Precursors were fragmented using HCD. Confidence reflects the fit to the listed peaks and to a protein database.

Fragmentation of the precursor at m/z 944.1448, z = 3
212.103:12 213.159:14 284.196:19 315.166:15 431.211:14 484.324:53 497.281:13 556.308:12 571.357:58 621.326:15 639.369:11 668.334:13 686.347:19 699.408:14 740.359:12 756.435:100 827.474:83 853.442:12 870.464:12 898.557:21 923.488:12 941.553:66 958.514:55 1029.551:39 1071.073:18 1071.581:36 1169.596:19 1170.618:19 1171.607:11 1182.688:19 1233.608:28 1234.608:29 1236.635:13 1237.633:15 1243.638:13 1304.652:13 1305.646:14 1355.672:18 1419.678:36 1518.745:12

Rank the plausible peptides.
SVQSGNLALAASAAAVDAGM[Oxidation]AMAGQSPVLR
Probability: 99%

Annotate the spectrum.
y4 = 484.324, y5 = 571.357, y7 = 756.435, y8 = 827.474, y9 = 958.514, y10 = 1029.551, y12 = 1233.608, y13 = 1304.652, y14 = 1419.678, y15 = 1518.745, b3 = 315.166, b7 = 686.347, b9 = 870.464, b13 = 1170.618, y14-CH4SO = 1355.672, b7-H2O = 668.334, b8-NH3 = 740.359, b9-NH3 = 853.442, b10-H2O = 923.488, int. VL = 213.159, y12 isotope = 1234.608, y13 isotope = 1305.646

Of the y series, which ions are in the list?
y4, y5, y7, y8, y9, y10, y12, y13, y14 and y15.

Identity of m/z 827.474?
Peak m/z 827.474 -> y8: the last 8 residues (AGQSPVLR), charge 1+.

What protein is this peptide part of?
Polypyrimidine tract-binding protein 1 (PTBP1, P26599), residues 156 to 185.